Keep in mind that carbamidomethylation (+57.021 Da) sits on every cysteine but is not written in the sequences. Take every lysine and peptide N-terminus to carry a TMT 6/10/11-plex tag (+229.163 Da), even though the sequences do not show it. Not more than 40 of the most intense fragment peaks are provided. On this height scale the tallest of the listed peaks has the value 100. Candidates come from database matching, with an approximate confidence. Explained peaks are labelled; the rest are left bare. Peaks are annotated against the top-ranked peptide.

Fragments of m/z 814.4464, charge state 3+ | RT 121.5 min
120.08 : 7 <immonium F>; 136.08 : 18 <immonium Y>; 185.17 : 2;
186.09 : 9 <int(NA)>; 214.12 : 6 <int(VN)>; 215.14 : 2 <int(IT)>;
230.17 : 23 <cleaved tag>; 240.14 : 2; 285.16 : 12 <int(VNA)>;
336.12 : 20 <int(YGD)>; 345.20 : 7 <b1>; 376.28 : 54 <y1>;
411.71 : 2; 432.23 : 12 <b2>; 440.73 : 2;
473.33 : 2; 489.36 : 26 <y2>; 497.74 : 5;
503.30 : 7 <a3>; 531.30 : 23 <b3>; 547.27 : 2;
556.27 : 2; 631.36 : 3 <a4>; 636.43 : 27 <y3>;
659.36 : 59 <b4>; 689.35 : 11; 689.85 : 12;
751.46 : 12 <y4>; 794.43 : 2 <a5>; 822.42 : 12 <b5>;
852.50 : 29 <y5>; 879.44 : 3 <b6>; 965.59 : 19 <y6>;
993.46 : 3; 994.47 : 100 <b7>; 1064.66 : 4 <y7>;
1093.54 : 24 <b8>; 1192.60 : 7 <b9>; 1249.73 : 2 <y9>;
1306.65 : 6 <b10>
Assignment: DSVQYGDVVNAVITDFIK
Assignment confidence: secure, 99%
Modified residues: only the fixed ones | Theoretical neutral mass: 2440.3255 Da | Precursor error: -3.3 ppm | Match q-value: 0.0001 | Observed mass: 2440.317 Da | Residues whose order the peaks leave open: none

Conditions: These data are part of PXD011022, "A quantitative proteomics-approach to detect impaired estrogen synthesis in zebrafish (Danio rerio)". The sample was sourced from Danio rerio. Tissue homogenized in urea/thiourea/CHAPS/TEAB; TCEP reduction, iodoacetamide alkylation, overnight trypsin digestion; TMT-6plex labelling and pooling; nanoLC gradient 5–95% acetonitrile, data-dependent acquisition on Q Exactive. Sample conditions: material: liver; time: 21 days exposure. Digest: trypsin. MS instrument: Q Exactive.